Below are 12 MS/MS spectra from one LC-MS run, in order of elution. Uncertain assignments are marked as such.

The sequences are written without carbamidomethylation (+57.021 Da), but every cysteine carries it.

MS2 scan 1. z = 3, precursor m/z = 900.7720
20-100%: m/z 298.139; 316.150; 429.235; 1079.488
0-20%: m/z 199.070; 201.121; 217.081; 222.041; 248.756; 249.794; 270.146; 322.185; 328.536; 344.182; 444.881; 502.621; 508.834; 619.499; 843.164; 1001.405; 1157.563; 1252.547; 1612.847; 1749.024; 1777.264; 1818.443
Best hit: DTVLLPSNSDAGKEDGGRGAEAQQQR via the M+1 peak (prob. 0.60)
Marked peaks: b2-H2O 199.070, b2 217.081, b3-H2O 298.139, b3 316.150, b4 429.235, y21++ 1079.488, y11 1157.563

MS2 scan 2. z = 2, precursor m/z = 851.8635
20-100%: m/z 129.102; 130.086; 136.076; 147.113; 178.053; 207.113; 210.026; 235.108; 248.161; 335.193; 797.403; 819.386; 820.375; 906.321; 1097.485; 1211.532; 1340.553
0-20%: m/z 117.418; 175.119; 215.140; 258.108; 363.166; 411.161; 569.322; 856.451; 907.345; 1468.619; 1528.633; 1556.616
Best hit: AYQENYDPTTYSTK and a sodium ion in place of a proton (+21.982 Da), position not fixed by the fragments (prob. 0.90)
Marked peaks: y1-H2O 129.102, y1-NH3 130.086, immonium Y 136.076, y1 147.113, a2 207.113, b2 235.108, y2 248.161, int. QE 258.108, y3 335.193, b3 363.166, y7 797.403, b7 906.321, y9 1097.485, y11 1340.553, y12 1468.619, b13 1556.616

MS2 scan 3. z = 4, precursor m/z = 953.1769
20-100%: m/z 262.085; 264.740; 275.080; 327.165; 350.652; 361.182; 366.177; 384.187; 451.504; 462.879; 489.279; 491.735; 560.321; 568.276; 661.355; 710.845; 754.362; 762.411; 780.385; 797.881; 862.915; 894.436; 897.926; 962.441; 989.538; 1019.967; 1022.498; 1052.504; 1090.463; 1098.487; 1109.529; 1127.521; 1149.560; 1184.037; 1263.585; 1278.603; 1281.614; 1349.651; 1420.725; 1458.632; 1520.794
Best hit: GAPSAASTHLESATCNGGTNEAESSAAECNLTTAKGER via the M+2 peak (prob. 0.95)
Modifications: only the fixed ones
Organism: Leishmania tarentolae
Marked peaks: int. TC 262.085, int. CN 275.080, int. APSA 327.165, y3 361.182, b5-H2O 366.177, b5 384.187, y4 489.279, y5 560.321, y6 661.355, y13++ 710.845, y14++ 754.362, y7 762.411, y15++ 797.881, y17++ 897.926, y18++ 962.441, y9 989.538, b11 1022.498, y21++ 1098.487, b12 1109.529, y10 1149.560, y23++ 1184.037, b14-H2O 1263.585, y11 1278.603, b14 1281.614, y12 1349.651

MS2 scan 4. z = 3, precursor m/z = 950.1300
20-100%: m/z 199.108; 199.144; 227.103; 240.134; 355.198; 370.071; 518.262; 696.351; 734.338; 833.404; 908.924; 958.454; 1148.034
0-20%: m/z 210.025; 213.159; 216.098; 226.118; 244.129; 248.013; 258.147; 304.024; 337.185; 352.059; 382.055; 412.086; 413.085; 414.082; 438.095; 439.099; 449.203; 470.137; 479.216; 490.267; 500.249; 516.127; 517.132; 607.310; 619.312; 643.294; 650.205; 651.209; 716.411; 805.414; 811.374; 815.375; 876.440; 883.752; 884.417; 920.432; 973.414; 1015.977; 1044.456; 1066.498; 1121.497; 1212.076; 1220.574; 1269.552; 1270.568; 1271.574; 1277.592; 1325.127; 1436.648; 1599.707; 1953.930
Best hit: VVPEKYTDVPMMANPARHDYMNIR via the M+1 peak (prob. 0.90)
Modifications: none
Organism: Leishmania tarentolae
Marked peaks: b2 199.144, int. PEK-H2O 337.185, int. PEK 355.198, int. YTDV 479.216, int. PEKY 518.262, int. PEKYT 619.312, y5 696.351, b6 716.411, int. PEKYTD 734.338, y6 811.374, y22+++ 883.752, y15++ 908.924, y16++ 958.454, y17++ 1015.977, y18++ 1066.498, y19++ 1148.034, y20++ 1212.076, b22-H2O++ 1271.574, y22++ 1325.127

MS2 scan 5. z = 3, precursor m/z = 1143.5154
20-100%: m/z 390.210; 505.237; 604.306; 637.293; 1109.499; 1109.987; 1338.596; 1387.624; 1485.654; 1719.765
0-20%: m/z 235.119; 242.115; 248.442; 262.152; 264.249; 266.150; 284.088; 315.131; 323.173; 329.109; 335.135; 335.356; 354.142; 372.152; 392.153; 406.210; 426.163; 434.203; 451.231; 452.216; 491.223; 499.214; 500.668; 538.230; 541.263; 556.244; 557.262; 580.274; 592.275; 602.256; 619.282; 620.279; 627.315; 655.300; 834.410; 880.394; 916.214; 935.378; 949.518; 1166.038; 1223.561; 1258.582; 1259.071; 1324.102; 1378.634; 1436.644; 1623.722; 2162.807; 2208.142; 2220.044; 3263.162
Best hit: ADQGPSVGAEADLPASENPHFPTGNYSDVN[Deamidated]QSR (prob. 0.90)
Modifications: deamidation on N30
Organism: Leishmania tarentolae
Marked peaks: int. PH 235.119, int. GPS 242.115, y2 262.152, b3 315.131, int. GNY 335.135, b4-H2O 354.142, b4 372.152, y3 390.210, int. PASEN 499.214, y4 505.237, b6-H2O 538.230, int. PSVGAE 541.263, b6 556.244, y5 604.306, a7 627.315, b7-H2O 637.293, b7 655.300, y20++ 1109.499, y21++ 1166.038, y22++ 1223.561, y23++ 1259.071, y12 1338.596, y26++ 1387.624, y13 1485.654, y15 1719.765

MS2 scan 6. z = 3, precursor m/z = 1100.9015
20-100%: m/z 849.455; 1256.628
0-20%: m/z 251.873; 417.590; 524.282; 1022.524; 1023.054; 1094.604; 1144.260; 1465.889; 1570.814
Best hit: LNNLERPTGVKHNQQNTVPYFPLDTFTR via the M+1 peak (prob. 0.50)
Marked peaks: y4 524.282, y7 849.455, b18++ 1022.524, b10 1094.604, y10 1256.628, y13 1570.814

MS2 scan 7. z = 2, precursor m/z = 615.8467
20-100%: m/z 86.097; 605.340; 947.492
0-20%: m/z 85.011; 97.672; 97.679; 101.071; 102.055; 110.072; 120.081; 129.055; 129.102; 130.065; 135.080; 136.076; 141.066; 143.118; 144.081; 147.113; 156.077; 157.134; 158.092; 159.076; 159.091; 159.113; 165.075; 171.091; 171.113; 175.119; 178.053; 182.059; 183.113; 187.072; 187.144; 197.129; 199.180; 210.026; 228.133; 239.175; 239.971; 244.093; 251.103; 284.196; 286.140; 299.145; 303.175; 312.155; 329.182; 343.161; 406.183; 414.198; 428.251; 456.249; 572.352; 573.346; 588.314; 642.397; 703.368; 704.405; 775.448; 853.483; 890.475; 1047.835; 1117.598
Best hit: LGLGN[Deamidated]AVPFSVR (prob. 0.99)
Modifications: deamidation on N5
Organism: Leishmania tarentolae
Marked peaks: immonium L/I 86.097, immonium F 120.081, a2 143.118, y1-NH3 158.092, int. N[Deamidated]A-CO 159.076, b2 171.113, y1 175.119, int. N[Deamidated]A 187.072, int. VP 197.129, int. GLG 228.133, int. GN[Deamidated]A 244.093, b3 284.196, int. LGN[Deamidated] 286.140, int. GLGN[Deamidated] 343.161, a5 428.251, b5 456.249, y5-NH3 588.314, y5 605.340, y6 704.405, y7 775.448, y8 890.475, y9 947.492, y11 1117.598

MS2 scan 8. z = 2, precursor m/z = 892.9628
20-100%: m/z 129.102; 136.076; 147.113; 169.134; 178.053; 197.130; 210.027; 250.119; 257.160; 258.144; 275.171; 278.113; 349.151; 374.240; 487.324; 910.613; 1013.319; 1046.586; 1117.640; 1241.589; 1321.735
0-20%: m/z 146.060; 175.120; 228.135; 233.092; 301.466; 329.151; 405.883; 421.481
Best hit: NYANGFAGNQFLLVQK via the M+1 peak (prob. 0.99)
Modifications: none
Organism: Leishmania tarentolae
Marked peaks: y1-H2O 129.102, immonium Y 136.076, y1 147.113, int. VQ 228.135, a2 250.119, y2-H2O 257.160, y2-NH3 258.144, y2 275.171, b2 278.113, b3 349.151, y3 374.240, y4 487.324, y10 1117.640, y12 1321.735

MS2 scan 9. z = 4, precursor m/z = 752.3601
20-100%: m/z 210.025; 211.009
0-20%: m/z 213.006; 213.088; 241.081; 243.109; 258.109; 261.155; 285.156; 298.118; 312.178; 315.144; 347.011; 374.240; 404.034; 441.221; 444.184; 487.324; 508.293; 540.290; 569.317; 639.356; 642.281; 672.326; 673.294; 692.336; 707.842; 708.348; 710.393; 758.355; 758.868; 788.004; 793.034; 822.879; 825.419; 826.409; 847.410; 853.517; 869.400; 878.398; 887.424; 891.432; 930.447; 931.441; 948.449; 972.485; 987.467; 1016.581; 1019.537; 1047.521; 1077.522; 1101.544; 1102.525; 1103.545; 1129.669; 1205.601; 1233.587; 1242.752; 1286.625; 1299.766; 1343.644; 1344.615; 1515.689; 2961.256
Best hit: GVQAGRYDTVWQETAGGQEFDAVVEHR via the M+1 peak (prob. 0.99)
Modifications: none
Organism: Leishmania tarentolae
Marked peaks: int. GGQ 243.109, b3 285.156, y2 312.178, y3 441.221, y4 540.290, b6 569.317, y5 639.356, y12++ 672.326, y13++ 707.842, y13++ isotope 708.348, y6 710.393, y14++ 758.355, y15++ 822.879, y7 825.419, b8 847.410, y16-NH3++ 878.398, b9-H2O 930.447, b9-NH3 931.441, b9 948.449, y8 972.485, b10 1047.521, y9 1101.544, a11 1205.601, b11 1233.587, y11 1286.625, y12 1343.644, b12-NH3 1344.615, y14 1515.689

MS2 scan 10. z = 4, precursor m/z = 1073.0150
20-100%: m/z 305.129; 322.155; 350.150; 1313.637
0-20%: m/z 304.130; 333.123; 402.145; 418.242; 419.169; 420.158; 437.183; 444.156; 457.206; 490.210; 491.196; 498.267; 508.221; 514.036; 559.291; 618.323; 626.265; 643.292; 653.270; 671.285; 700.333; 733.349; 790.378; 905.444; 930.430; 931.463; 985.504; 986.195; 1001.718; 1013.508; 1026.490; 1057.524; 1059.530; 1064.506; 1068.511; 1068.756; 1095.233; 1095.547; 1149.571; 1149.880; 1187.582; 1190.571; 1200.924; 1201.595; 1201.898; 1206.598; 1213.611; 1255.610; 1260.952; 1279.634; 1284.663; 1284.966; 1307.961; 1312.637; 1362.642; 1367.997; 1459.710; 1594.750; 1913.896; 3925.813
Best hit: WYSAYGNYLTDALKQMQGGDEVGQRRPLLEDDAETAAR via the M+1 peak (prob. 0.85)
Modifications: none
Organism: Leishmania tarentolae
Marked peaks: a2 322.155, b2 350.150, y4 418.242, b3-H2O 419.169, b3 437.183, b4-H2O 490.210, b4 508.221, y6 618.323, a5 643.292, b5-H2O 653.270, b5 671.285, y7 733.349, y27+++ 985.504, y29+++ 1057.524, prec-NH3++++ 1068.511, prec-NH3++++ isotope 1068.756, y31+++ 1149.571, y32+++ 1187.582, y33+++ 1206.598, y34+++ 1260.952, y24-H2O++ 1312.637, y36+++ 1313.637, y37+++ 1367.997

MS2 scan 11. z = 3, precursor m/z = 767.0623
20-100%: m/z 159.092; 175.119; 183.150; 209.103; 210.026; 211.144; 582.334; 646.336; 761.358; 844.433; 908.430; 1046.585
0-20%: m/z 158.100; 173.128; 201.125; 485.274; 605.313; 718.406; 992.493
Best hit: AHPLWITNLTGSVFDPLNM[Oxidation]R via the M+1 peak (prob. 0.90)
Modifications: oxidation on M19
Organism: Leishmania tarentolae
Marked peaks: immonium W 159.092, y1 175.119, int. PL-CO 183.150, b2 209.103, int. PL 211.144, y5-CH4SO 582.334, b5 605.313, y5 646.336, b6 718.406, y6 761.358, y7-CH4SO 844.433, y7 908.430, b9 1046.585

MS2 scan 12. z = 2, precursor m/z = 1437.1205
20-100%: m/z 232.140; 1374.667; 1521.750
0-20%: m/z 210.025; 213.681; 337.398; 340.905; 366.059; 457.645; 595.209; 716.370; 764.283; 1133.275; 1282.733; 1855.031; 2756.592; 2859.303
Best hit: CASDMGAAGCAADLFPTELSMAAAAAEGR via the M+1 peak (prob. 0.60)
Marked peaks: y2 232.140, y8 716.370, b8 764.283, y14 1374.667, y15 1521.750

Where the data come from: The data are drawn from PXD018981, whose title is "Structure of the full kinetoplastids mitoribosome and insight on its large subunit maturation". Species in the dataset: Leishmania tarentolae and Trypanosoma cruzi cruzi. Digestion: trypsin. Acquisition: HCD on Q Exactive.